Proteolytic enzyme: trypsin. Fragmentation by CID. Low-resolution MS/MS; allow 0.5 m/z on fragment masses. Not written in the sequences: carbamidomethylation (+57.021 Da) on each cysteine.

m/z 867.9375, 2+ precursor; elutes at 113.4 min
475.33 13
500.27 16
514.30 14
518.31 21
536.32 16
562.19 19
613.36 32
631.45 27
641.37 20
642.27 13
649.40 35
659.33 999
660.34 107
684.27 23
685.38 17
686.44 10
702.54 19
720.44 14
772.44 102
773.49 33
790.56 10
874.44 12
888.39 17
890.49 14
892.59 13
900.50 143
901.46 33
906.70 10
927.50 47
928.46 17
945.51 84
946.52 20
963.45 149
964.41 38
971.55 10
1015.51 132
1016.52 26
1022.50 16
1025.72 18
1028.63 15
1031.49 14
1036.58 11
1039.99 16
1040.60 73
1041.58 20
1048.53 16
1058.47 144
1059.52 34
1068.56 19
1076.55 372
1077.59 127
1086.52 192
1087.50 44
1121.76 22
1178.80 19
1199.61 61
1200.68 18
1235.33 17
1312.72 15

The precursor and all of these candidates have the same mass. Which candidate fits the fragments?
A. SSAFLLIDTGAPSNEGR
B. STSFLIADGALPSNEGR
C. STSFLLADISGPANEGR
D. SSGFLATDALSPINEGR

(B)

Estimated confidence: 0.99
Assigned peaks: 659.33: y6, 1076.55: b11, 1086.52: y11, 963.45: b10, 1058.47: b11-H2O, 900.50: y9, 1015.51: y10, 1077.59: b11+i, 660.34: y6+i, 772.44: y7, 945.51: b10-H2O, 1199.61: y12, 1087.50: y11+i, 964.41: b10+i, 649.40: b6, 1059.52: b11-H2O+i, 901.46: y9+i, 773.49: y7+i, 631.45: b6-H2O, 1016.52: y10+i, 518.31: b5-H2O, 946.52: b10-H2O+i, 1200.68: y12+i